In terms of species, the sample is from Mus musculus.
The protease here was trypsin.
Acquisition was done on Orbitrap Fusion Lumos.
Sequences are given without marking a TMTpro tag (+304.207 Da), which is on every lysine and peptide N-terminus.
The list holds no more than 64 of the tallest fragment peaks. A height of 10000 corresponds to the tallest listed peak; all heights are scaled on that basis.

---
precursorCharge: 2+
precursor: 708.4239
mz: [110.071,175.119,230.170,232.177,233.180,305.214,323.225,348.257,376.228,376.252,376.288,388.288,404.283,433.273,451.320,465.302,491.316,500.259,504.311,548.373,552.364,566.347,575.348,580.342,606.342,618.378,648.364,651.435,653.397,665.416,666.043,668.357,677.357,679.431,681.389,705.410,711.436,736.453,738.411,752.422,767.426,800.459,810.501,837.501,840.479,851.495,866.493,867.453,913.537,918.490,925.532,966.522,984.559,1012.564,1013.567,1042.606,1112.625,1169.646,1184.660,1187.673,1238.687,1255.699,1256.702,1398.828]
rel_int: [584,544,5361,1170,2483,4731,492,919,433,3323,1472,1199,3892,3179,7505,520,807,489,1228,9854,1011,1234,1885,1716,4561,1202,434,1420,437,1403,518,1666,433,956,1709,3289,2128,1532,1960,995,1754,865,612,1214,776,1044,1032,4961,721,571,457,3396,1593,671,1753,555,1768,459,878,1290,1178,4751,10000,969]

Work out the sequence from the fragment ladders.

Taking the precursor at m/z 708.4239 with its charge of 2+, we get a neutral mass of 1414.833 Da.

y ions in order from the C-terminus, measured from water plus a proton (19.018):
y1 451.320: +432.302 = K(+304.21)
y2 548.373: +97.053 = P
y3 711.436: +163.063 = Y
y4 810.501: +99.065 = V
y5 925.532: +115.031 = D
y6 1012.564: +87.032 = S
Difference between MH+ and the last y ion: 403.28 = V with the terminal +304.21

b series from the N-terminal end, starting value H+ (1.007):
b1 404.283: +403.276 = V with the terminal +304.21
b2 491.316: +87.033 = S
b3 606.342: +115.026 = D
b4 705.410: +99.068 = V
MH+ - H2O - last b ion: 692.42 = residues left unassigned

The peptide matched here is VSDVYPK; its mass is calculated as 1414.832 Da.

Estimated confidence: 0.99
Ion assignments: 451.320 (y1); 548.373 (y2); 711.436 (y3); 810.501 (y4); 925.532 (y5); 1012.564 (y6); 404.283 (b1); 491.316 (b2); 606.342 (b3); 705.410 (b4); 376.288 (a1); 305.214 (whole tag)